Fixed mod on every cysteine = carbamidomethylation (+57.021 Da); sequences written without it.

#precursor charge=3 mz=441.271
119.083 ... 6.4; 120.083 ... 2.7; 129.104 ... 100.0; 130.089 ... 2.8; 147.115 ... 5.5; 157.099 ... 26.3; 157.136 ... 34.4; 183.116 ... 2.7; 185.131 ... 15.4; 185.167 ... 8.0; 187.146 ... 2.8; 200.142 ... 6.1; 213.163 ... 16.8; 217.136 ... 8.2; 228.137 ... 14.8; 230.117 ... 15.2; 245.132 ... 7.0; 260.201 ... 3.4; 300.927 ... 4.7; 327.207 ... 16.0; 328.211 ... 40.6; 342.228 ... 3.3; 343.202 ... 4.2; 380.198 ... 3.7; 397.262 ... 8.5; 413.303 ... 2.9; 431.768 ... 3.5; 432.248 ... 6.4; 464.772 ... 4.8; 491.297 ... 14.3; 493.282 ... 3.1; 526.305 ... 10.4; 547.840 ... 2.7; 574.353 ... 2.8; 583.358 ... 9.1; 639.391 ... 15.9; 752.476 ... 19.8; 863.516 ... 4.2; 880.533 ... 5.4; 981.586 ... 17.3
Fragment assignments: {"129.104": "a2", "130.089": "y1-NH3", "147.115": "y1", "157.099": "b2", "157.136": "internal AI-CO", "185.131": "internal AI", "200.142": "a3", "228.137": "b3", "230.117": "internal TQ", "260.201": "y2", "343.202": "internal ITQ", "380.198": "internal LEH", "397.262": "y3", "431.768": "y7-H2O 2+", "491.297": "y8 2+", "493.282": "internal LLEH", "526.305": "y4", "547.840": "y9 2+", "574.353": "y10-H2O 2+", "583.358": "y10 2+", "639.391": "y5", "752.476": "y6", "863.516": "y7-NH3", "880.533": "y7", "981.586": "y8"}
Likeliest peptide: GVAITQLLEHLK
Chance of being right: 99%
Modifications: none
Elemental formula: C60H104N16O17
Calculated monoisotopic mass: 1320.7765 Da
Share of listed intensity explained: 72%
From protein: Hydrolase (CKN69_06860, A0A7Z8CYS2)
Residues: 208-219
Species: Carnobacterium divergens
Measured neutral mass: 1320.791 Da
Residues the ladder does not order: G1-V2

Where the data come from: Sample details: material: bacterial cells; medium: meat simulation medium; time: exponential growth phase. Cleavage enzyme: trypsin. The peptide ions were fragmented by HCD; the mass spectrometer was Q Exactive HF-X.